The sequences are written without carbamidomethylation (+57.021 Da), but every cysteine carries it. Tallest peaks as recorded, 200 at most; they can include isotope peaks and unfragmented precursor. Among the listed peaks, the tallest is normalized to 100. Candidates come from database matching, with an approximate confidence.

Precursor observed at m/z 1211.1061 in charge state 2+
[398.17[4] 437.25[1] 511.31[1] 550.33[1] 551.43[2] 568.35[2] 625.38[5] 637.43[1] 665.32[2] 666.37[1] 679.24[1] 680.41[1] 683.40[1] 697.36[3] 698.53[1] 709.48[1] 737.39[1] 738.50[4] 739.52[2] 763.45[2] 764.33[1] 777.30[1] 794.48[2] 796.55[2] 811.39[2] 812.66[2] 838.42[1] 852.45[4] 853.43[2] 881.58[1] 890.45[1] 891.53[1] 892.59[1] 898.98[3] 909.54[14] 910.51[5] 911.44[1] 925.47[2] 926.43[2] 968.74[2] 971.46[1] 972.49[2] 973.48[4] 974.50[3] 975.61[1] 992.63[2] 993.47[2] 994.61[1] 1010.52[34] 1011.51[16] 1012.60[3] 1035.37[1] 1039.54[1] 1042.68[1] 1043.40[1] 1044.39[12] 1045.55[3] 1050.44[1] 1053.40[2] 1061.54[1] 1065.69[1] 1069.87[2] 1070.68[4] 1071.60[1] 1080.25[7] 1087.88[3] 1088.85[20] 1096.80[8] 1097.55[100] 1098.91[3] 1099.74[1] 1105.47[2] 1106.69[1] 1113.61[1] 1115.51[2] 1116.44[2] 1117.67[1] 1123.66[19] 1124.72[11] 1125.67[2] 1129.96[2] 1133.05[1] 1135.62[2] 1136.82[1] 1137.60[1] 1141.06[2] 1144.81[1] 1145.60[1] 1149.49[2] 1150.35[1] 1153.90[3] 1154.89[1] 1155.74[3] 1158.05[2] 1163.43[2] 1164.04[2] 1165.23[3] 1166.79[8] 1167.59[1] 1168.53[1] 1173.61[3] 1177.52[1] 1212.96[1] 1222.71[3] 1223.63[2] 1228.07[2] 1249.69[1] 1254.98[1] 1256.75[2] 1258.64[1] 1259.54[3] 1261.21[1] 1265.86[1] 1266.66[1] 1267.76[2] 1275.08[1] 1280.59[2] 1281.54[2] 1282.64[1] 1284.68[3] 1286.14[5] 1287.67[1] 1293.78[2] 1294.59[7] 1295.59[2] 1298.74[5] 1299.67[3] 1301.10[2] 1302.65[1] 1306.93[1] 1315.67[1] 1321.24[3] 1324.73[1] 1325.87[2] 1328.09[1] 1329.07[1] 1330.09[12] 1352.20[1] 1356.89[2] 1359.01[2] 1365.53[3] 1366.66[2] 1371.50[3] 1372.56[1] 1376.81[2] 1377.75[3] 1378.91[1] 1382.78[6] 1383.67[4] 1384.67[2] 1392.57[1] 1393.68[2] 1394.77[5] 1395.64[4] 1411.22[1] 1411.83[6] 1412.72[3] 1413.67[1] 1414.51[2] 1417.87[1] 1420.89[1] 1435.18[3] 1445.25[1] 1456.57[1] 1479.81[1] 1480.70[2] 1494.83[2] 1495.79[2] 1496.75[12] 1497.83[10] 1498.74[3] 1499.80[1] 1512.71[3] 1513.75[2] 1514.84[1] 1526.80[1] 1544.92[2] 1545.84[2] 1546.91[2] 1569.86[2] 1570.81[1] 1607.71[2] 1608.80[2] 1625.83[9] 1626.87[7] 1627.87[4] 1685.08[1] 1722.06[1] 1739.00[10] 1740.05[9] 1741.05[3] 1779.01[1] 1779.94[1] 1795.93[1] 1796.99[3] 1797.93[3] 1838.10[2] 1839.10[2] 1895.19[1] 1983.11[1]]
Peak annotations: 398.17 [y3 +LEH], 625.38 [y5 +NI], 738.50 [y6 +L], 852.45 [y7 +N], 909.54 [y8 +G], 1010.52 [y9 +T], 1123.66 [y10 +I], 1222.71 [y11 +V], 1382.78 [y12 +C], 1496.75 [y13 +N], 1625.83 [y14 +E], 1739.00 [y15 +L], 1298.74 [b12], 1411.83 [b13 +I], 1512.71 [b14 +T], 1796.99 [b17 +GNL], 1608.80 [y14-NH3], 1281.54 [b12-NH3], 1394.77 [b13-NH3], 739.52 [y6 13C], 853.43 [y7 13C], 910.51 [y8 13C], 1124.72 [y10 13C], 1223.63 [y11 13C], 1282.64 [b12-NH3 13C], 1299.67 [b12 13C], 1383.67 [y12 13C], 1395.64 [b13-NH3 13C], 1412.72 [b13 13C], 1497.83 [y13 13C], 1513.75 [b14 13C], 1626.87 [y14 13C], 1740.05 [y15 13C], 1797.93 [b17 13C]
Top hit: DIPNGSVLENCVITGNLNILEH (confident)
PTMs: only the fixed ones; Explained intensity: 32%; Backbone bonds with an ion: 12 of 21; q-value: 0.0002; Species: Schizosaccharomyces pombe; Precursor neutral mass: 2420.198 Da; Residues whose order the peaks leave open: D1-V7, N18-I19, L20-H22

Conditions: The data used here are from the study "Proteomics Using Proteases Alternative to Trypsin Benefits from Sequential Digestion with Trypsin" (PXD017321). The sample derives from Schizosaccharomyces pombe OY26. The sample: strain: oy26; material: whole cell lysate; extract: in-gel digest with AspN. Enzyme used for proteolysis: Asp-N. Mass spectrometer LTQ Orbitrap Elite, fragmentation CID. Fragment masses are of low resolution, good to about 0.5 m/z.